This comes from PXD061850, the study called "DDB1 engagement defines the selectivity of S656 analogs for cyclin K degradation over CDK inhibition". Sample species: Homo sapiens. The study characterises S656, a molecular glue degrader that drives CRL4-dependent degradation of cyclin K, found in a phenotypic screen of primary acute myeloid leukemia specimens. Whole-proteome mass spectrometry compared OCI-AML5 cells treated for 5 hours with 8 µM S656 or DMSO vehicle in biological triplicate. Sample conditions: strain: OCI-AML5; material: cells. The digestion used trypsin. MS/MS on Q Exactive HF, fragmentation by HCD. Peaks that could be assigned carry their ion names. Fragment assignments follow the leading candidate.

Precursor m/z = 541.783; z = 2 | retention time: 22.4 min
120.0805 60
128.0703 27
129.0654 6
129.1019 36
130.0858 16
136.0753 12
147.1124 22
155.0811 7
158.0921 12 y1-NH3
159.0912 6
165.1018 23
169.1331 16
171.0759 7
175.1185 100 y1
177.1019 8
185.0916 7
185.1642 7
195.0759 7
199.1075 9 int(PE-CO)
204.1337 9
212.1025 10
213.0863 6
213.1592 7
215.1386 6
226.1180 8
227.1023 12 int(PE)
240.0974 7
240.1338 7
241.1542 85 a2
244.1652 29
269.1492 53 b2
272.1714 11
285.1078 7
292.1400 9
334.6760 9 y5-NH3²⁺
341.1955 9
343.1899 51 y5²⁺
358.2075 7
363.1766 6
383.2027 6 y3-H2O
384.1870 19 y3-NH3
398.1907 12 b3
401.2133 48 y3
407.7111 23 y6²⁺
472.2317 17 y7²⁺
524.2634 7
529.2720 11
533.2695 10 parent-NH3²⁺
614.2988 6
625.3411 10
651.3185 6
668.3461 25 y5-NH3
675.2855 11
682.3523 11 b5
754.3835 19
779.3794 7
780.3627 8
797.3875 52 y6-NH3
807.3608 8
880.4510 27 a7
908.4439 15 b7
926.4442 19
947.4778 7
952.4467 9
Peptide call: [+26.0157]-LEEQRPER
Confidence in the match: highly likely, 90%
PTMs: an acetaldehyde adduct on the N-terminus | Calculated monoisotopic mass: 1081.5516 Da | Share of listed intensity explained: 53% | Bond coverage: 5 of 7 | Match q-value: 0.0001